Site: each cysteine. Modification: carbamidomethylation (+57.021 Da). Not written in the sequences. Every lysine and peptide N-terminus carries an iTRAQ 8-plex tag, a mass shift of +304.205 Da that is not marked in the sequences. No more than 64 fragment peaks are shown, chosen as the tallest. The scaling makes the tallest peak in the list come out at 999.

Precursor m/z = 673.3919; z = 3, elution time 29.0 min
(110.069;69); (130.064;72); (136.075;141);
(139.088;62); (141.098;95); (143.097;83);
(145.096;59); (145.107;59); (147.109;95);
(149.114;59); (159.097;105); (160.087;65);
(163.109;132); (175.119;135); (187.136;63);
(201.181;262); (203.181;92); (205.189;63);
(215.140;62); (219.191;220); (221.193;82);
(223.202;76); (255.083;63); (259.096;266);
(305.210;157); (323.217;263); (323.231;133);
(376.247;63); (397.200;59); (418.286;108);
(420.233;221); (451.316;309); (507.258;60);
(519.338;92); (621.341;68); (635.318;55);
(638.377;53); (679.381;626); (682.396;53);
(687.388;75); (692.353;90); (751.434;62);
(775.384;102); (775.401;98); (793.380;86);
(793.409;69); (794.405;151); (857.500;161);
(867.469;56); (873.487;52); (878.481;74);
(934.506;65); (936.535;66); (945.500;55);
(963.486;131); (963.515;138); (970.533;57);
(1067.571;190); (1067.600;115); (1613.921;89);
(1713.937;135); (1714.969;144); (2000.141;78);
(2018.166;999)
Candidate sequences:
* TLYLRPPENILTQR	probable, 90%
Modifications: only the fixed ones; Molecular formula: C84[13C]7H152N25[15N]O25; Explained intensity: 24%; Backbone bonds with an ion: 7 of 13; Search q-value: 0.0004; Order taken from the database: T1-L2, L4-R5, E8-I10, L11-Q13
Ion assignments:
(110.069;69) ?; (130.064;72) ?; (136.075;141) Y immonium;
(139.088;62) ?; (141.098;95) ?; (143.097;83) ?;
(145.096;59) ?; (145.107;59) ?; (147.109;95) ?;
(149.114;59) ?; (159.097;105) ?; (160.087;65) ?;
(163.109;132) ?; (175.119;135) y1; (187.136;63) ?;
(201.181;262) ?; (203.181;92) ?; (205.189;63) ?;
(215.140;62) ?; (219.191;220) ?; (221.193;82) ?;
(223.202;76) ?; (255.083;63) ?; (259.096;266) ?;
(305.210;157) intact tag; (323.217;263) ?; (323.231;133) ?;
(376.247;63) ?; (397.200;59) ?; (418.286;108) ?;
(420.233;221) ?; (451.316;309) ?; (507.258;60) ?;
(519.338;92) b2; (621.341;68) ?; (635.318;55) ?;
(638.377;53) ?; (679.381;626) ?; (682.396;53) b3;
(687.388;75) ?; (692.353;90) ?; (751.434;62) b10(2+);
(775.384;102) ?; (775.401;98) ?; (793.380;86) ?;
(793.409;69) ?; (794.405;151) ?; (857.500;161) ?;
(867.469;56) ?; (873.487;52) y7; (878.481;74) ?;
(934.506;65) ?; (936.535;66) ?; (945.500;55) ?;
(963.486;131) ?; (963.515;138) ?; (970.533;57) y8;
(1067.571;190) y9; (1067.600;115) ?; (1613.921;89) ?;
(1713.937;135) ?; (1714.969;144) ?; (2000.141;78) ?;
(2018.166;999) precursor

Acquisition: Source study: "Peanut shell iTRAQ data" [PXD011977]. The sample was prepared from Arachis hypogaea. Experimental condition: run type: fraction series; material: shell; extract: high-pH reversed-phase peptide fraction; itraq channels: mixed treatment conditions. Digestion: trypsin. Acquisition instrument: TripleTOF 5600.